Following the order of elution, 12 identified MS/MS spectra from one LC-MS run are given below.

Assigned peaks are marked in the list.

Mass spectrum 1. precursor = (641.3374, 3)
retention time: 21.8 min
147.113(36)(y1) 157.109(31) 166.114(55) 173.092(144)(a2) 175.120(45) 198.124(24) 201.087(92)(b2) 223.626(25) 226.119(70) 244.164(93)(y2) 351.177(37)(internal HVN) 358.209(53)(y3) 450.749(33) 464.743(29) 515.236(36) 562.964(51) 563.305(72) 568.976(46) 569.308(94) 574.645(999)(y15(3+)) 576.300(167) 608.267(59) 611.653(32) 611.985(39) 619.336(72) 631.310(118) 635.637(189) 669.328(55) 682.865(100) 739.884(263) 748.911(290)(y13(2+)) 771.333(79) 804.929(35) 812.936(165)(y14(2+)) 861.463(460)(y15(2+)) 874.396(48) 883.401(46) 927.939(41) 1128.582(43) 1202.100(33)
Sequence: AEPQSQRPPHSIHVNPK - probable

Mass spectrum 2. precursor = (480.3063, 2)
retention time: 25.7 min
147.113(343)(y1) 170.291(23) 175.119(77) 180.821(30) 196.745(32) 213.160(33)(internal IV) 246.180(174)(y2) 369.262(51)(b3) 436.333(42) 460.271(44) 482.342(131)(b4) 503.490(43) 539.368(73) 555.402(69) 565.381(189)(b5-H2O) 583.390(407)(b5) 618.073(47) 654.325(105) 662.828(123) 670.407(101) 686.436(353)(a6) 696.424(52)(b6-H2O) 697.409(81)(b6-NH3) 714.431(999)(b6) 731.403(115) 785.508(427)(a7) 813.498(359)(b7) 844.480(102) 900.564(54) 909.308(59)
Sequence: RIVITMVK - secure

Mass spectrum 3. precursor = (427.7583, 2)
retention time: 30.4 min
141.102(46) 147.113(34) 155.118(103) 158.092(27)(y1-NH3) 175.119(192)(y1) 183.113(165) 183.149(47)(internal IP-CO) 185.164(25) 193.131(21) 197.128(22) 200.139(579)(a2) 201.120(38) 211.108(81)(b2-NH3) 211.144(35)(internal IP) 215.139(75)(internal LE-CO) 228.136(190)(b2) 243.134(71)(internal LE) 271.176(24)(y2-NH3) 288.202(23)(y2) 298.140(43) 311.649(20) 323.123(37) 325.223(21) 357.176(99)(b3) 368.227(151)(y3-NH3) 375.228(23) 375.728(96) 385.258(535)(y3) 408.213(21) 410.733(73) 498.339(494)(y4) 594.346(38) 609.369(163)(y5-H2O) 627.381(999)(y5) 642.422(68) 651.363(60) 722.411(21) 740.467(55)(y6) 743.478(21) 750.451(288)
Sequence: NLEIPLR - secure

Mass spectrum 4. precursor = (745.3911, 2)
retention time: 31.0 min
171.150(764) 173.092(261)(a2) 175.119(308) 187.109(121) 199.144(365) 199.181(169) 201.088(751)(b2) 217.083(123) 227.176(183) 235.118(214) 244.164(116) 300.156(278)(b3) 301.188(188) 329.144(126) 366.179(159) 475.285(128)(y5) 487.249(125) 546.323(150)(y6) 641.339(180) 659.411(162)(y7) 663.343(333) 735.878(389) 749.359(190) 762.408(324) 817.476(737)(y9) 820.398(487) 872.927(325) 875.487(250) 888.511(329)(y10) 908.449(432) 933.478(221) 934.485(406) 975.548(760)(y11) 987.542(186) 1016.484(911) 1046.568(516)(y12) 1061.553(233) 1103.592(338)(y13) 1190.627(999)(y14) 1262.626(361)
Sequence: AEVSGASASALASGLAK - probable

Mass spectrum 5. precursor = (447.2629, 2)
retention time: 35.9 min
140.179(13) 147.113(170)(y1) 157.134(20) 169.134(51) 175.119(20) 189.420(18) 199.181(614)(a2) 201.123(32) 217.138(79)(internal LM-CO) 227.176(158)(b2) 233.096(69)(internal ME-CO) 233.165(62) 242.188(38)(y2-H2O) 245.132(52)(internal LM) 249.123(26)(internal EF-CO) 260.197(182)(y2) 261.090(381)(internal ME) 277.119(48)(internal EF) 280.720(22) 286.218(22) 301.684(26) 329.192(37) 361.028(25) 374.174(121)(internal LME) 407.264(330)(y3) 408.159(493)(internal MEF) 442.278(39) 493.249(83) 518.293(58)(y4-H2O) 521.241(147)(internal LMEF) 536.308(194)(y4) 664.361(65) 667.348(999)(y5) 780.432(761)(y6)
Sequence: ILMEFLK - secure

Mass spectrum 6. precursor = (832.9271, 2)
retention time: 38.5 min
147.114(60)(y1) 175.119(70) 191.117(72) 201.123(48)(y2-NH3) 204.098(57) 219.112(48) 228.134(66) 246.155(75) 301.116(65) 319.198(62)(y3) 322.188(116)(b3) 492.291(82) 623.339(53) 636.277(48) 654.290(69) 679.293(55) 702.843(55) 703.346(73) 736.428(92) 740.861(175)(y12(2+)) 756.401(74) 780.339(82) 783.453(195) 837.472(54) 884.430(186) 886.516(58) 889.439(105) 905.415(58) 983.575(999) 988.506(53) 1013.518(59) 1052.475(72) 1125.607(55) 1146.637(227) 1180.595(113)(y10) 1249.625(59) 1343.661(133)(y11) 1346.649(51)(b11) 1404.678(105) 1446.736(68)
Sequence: LAHYMQDIFNITAK - probable
Taxon: Arabidopsis thaliana

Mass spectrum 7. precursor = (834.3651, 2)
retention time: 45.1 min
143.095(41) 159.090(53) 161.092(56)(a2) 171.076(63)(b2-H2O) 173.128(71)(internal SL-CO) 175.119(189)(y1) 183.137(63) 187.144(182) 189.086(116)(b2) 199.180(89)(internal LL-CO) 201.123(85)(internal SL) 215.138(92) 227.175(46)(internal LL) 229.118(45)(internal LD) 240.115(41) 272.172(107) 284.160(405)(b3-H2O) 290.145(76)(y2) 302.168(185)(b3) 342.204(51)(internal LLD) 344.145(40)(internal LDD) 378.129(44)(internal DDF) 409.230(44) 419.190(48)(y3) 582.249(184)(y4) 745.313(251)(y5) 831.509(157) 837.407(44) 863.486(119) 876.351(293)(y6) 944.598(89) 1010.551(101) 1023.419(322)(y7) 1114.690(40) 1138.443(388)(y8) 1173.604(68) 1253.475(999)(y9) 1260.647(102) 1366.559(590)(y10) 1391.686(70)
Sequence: TSLLDDFMYYEDR - secure

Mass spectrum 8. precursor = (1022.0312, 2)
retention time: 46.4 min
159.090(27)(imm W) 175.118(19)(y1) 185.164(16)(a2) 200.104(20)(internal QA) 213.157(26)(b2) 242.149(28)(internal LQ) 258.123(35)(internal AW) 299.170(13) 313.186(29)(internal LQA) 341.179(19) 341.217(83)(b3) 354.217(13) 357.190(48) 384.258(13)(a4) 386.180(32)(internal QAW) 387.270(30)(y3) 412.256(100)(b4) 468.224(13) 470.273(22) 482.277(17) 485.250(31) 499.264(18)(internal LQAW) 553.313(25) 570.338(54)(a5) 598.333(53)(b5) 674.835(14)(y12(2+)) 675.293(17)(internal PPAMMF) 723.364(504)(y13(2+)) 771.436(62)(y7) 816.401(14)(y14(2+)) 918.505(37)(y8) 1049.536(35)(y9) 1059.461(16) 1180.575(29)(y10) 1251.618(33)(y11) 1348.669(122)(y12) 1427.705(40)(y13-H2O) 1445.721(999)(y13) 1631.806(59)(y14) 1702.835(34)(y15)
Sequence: VLQAWPPAMMFPATDIVR - secure

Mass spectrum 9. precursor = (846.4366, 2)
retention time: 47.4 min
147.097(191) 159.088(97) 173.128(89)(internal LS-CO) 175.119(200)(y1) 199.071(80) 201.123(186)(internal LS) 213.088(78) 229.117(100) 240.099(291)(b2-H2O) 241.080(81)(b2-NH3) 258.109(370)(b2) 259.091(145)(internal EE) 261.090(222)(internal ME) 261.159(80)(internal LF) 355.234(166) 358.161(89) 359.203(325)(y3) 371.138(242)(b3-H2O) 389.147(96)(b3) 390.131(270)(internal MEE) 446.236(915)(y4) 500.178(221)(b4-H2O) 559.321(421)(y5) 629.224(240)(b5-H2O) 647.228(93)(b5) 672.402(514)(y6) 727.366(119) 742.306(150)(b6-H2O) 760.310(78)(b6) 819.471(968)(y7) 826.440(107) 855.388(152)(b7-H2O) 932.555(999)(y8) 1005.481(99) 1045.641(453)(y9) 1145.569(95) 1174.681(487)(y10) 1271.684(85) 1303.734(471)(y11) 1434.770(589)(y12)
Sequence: EQMEEILFLLSPSR - secure

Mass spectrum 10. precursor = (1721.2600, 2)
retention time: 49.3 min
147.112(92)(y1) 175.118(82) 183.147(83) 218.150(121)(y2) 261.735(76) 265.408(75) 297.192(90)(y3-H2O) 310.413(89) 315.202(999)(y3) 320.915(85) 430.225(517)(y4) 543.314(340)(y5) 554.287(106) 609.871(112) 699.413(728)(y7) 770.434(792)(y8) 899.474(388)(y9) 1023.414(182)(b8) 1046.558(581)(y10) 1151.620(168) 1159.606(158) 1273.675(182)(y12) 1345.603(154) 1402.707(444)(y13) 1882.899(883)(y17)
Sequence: IMFSDWENGYNAMTDTYENLFEAGVIDPAK - probable

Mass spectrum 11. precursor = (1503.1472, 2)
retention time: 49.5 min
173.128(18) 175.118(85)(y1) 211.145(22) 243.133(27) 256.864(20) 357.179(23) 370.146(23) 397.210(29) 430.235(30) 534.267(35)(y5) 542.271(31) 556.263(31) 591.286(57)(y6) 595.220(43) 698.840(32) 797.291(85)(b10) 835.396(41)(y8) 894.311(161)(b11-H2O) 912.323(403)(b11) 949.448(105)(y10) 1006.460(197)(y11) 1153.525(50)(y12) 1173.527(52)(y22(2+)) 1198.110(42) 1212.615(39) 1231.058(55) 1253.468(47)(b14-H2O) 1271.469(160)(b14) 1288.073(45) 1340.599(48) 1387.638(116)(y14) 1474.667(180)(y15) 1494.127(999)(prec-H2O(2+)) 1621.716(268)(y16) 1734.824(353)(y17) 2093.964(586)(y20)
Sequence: EGMGGGGGGHDPFDIFSSFFGGGPFGGNTSR - probable

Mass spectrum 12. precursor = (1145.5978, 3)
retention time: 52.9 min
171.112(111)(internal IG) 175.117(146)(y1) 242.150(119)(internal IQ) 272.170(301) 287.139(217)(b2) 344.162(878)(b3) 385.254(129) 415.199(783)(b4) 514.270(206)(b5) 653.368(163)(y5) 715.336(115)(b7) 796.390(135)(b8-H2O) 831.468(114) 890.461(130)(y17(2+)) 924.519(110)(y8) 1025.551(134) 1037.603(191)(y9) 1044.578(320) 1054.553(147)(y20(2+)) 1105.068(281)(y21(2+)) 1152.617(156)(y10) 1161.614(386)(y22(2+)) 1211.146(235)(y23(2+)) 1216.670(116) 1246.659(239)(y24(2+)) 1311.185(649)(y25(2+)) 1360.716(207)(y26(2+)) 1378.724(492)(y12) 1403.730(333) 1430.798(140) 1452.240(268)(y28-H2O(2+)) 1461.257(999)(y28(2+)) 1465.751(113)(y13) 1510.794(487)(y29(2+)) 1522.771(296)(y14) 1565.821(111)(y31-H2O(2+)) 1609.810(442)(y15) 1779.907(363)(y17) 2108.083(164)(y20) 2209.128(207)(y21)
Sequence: [Acetyl]-MIGAVNSVEAVITSIQGLSGSPEDLSALHDLLR - secure

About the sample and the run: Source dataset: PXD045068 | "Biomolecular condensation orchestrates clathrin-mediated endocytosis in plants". Derived from Arabidopsis thaliana. Experimental condition: strain: PSB-D; material: cell suspension culture. Digest: trypsin. MS instrument: Q Exactive.